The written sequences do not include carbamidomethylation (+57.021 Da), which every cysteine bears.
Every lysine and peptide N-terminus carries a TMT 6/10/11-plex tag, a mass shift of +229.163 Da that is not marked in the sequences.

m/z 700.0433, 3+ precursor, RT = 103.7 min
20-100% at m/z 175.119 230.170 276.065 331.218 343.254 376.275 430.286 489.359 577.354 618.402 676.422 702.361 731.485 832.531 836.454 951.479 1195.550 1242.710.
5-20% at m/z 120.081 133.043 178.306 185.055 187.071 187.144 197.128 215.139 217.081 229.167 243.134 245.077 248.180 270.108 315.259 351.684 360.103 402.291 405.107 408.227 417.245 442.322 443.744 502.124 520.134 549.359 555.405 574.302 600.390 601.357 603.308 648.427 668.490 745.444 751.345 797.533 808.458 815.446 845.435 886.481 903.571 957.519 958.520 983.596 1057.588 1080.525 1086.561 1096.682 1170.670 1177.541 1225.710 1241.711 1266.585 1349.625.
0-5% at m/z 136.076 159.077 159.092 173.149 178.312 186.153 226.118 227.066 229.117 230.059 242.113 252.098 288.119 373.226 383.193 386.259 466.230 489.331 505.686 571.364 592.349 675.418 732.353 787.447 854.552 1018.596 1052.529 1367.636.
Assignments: b4 = 676.422, b3 = 577.354, y1 = 376.275, y2 = 489.359, whole tag = 230.170, y3 = 618.402, b2 = 430.286, b6 = 951.479, y4 = 731.485, b5 = 836.454, b8 = 1195.550, b1 = 331.218, internal-CD = 276.065, y5 = 832.531, internal-DE = 245.077, internal-TL = 215.139, internal-DAT-H2O = 270.108, internal-CDED = 520.134, b7 = 1080.525, internal-TL-CO = 187.144, b10-H2O = 1349.625, y3-H2O = 600.390, a3 = 549.359, a4 = 648.427, internal-CDE = 405.107, b9 = 1266.585, a5 = 808.458, internal-DE-CO = 217.081, internal-TL-H2O = 197.128, C(cam) immonium = 133.043, internal-LE = 243.134, internal-DED = 360.103, a2 = 402.291, y6 = 903.571, F immonium = 120.081, internal-DA = 187.071, b8-H2O = 1177.541, a7 = 1052.529, y7 = 1018.596, internal-DAT = 288.119, internal-DA-CO = 159.077, internal-DE-H2O = 227.066, b10 = 1367.636
Proposed sequence: TVFVCDEDATLELK
Probability correct: 0.99
Mods: only the fixed ones; Chemical formula: C87[13C]8H154N18[15N]2O30S; Monoisotopic mass: 2097.1070 Da; Matched intensity: 66%; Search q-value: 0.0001; Source protein: Glucosamine-6-phosphate deaminase 1 (Gnpda1, O88958); Taxon: Mus musculus; Measured neutral mass: 2097.108 Da; Order not shown by the fragments: none
Looks chimeric with: LVILEGELER, 2+, precursor 700.42. Ions: y1 = 175.119, y3 = 417.245, b2 = 442.322, b3 = 555.405, y5 = 603.308, b4 = 668.490, y6 = 732.353, b5 = 797.533, y7 = 845.435, b6 = 854.552, y8 = 958.520, b7 = 983.596, y9 = 1057.588, b8 = 1096.682

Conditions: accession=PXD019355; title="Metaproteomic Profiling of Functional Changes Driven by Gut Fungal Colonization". The sample comes from Mus musculus. Gnotobiotic mice were colonized with a bacterial consortium, a fungal consortium, both, or kept germ-free to study how gut fungi change the host proteome. Jejunal tissue was analysed with TMT 6-plex labelling, with several samples mixed in each run. Sample details: material: jejunal tissue. Enzymatic digestion was performed using trypsin. Instrument: Orbitrap Fusion Lumos; fragmentation: HCD.